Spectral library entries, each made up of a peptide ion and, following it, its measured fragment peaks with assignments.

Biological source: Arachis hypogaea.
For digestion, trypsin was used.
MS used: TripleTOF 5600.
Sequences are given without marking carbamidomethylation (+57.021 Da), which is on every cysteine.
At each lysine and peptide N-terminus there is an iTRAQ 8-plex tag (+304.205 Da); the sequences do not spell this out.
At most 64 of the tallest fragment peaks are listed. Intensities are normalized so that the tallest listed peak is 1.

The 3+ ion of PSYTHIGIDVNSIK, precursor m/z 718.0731
2152.227 [0.858],
1434.808 [0.623],
1387.764 [0.348] <b10>,
1359.755 [0.161],
1289.695 [0.345],
1173.653 [0.202] <b8>,
1149.709 [0.142],
1149.667 [0.248] <y8>,
1060.559 [0.182] <b7>,
1003.549 [0.234] <b6>,
1003.542 [0.222],
924.499 [0.306],
915.507 [0.187],
890.458 [0.486] <b5>,
890.455 [0.295],
875.491 [0.169],
864.535 [0.306] <y5>,
862.469 [0.677] <a5>,
814.437 [0.211],
812.400 [0.265],
811.458 [0.146],
811.409 [0.168],
793.403 [0.146],
766.499 [0.183],
765.503 [0.143],
765.438 [0.225],
765.362 [0.335],
753.411 [0.320] <b4>,
709.398 [0.188],
700.398 [0.146] <y10^2>,
684.368 [0.187],
652.416 [0.141],
650.414 [0.386],
644.870 [0.142],
644.834 [0.325] <b9^2>,
621.866 [0.141],
593.390 [0.141],
572.269 [0.160],
564.401 [0.386] <y2>,
559.284 [0.331],
533.320 [0.222],
530.811 [0.180],
522.361 [0.345],
451.341 [0.244],
451.314 [1.000] <y1>,
450.310 [0.153],
422.734 [0.160],
362.223 [0.160],
323.225 [0.678],
323.210 [0.392],
305.214 [0.357],
223.200 [0.203],
221.193 [0.224],
219.197 [0.552],
205.193 [0.265],
201.184 [0.716],
187.149 [0.227],
163.102 [0.326],
162.098 [0.263],
145.107 [0.305],
143.102 [0.224],
141.100 [0.323],
136.075 [0.346] <immonium Y>,
110.073 [0.511] <immonium H>
Estimated probability: 99%